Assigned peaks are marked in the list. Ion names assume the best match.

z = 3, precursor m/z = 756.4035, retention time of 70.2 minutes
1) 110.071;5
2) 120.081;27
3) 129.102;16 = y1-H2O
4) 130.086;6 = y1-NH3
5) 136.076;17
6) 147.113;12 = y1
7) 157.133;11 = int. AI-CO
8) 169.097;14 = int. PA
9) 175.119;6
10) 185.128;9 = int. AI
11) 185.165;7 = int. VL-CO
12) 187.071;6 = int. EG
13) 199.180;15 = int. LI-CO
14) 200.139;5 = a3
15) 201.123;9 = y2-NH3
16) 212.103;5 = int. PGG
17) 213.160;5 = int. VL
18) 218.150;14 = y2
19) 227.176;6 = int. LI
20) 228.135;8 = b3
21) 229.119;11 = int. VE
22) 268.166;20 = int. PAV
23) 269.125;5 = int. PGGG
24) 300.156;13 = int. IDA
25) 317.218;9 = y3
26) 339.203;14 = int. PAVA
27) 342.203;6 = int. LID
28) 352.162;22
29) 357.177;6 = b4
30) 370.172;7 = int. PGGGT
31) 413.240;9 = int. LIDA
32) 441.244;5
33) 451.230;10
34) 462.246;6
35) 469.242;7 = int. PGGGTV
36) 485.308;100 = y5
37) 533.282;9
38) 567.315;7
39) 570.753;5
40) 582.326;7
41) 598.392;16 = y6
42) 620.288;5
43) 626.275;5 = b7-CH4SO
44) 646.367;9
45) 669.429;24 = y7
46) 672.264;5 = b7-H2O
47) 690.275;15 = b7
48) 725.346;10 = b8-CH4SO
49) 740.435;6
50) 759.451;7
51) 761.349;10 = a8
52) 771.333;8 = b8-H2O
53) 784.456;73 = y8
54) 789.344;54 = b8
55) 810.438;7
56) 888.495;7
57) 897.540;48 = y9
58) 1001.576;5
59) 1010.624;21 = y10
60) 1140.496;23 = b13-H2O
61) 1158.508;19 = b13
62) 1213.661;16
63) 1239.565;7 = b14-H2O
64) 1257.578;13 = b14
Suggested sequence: AGVEEGM[Oxidation]VPGGGTVLIDAIPAVAK
Confidence: very strong
Elemental formula: C99H167N25O33S | Mass error: +0.3 ppm | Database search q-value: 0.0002 | Measured neutral mass: 2266.189 Da | Stretches of unproven order: A1-V3, E5-M7, P9-T13, P20-A21

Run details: Digestion protease: trypsin. Instrument: Orbitrap Exploris 480, HCD.